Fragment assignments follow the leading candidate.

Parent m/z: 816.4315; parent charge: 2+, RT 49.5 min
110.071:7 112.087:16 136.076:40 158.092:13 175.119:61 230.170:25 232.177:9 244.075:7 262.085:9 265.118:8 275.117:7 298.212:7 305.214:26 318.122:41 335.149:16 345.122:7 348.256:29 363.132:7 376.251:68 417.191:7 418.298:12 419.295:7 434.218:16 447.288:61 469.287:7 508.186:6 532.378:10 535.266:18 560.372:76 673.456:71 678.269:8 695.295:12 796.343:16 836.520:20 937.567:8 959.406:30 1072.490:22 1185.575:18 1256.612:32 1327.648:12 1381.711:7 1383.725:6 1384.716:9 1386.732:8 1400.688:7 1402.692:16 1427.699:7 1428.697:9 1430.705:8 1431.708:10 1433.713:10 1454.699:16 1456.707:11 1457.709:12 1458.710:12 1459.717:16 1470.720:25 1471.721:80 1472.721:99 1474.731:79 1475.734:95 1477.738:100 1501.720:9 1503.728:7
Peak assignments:
ion	m/z
y1 +R	175.12
y2 +C[Carbamidomethyl]	335.15
y3 +V	434.22
y4 +T	535.27
y5 +C[Carbamidomethyl]	695.30
y6 +T	796.34
y7 +Y	959.41
y8 +I	1072.49
y9 +L	1185.58
y10 +A	1256.61
b1 +[TMTpro]-A	376.25
b2 +A	447.29
b3 +L	560.37
b4 +I	673.46
b5 +Y	836.52
b6 +T	937.57
y1-NH3	158.09
y2-NH3	318.12
y3-NH3	417.19
y5-NH3	678.27
a1	348.26
a2	419.30
a3	532.38
TC[Carbamidomethyl]-H2O internal	244.08
TC[Carbamidomethyl] internal	262.09
YT internal	265.12
ALI internal	298.21
TC[Carbamidomethyl]T-H2O internal	345.12
TC[Carbamidomethyl]T internal	363.13
immonium R-NH3	112.09
immonium Y	136.08
cleaved tag	305.21
Putative peptide: [TMTpro]-AALIYTC[Carbamidomethyl]TVC[Carbamidomethyl]R [99%]
Modifications: a TMTpro tag on the N-terminus, carbamidomethylation on C7 and carbamidomethylation on C10; Elemental formula: C64[13C]7H119N17[15N]2O20S2; Precursor mass error: -0.7 ppm; Cleavages seen: 10 of 10; Taxon: Homo sapiens; Measured neutral mass: 1630.848 Da

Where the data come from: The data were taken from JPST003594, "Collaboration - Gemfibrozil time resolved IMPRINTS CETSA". organism=Homo sapiens. PC3 cells treated with gemfibrozil or DMSO, heat-challenged at several temperatures, soluble proteins digested, TMT16 labelled and pooled per temperature, fractionated offline, analysed on a Q Exactive. Sample conditions: strain: PC3; fraction: 18. The proteins underwent trypsin digestion. Peptides were fragmented with HCD and the spectra were recorded on Q Exactive.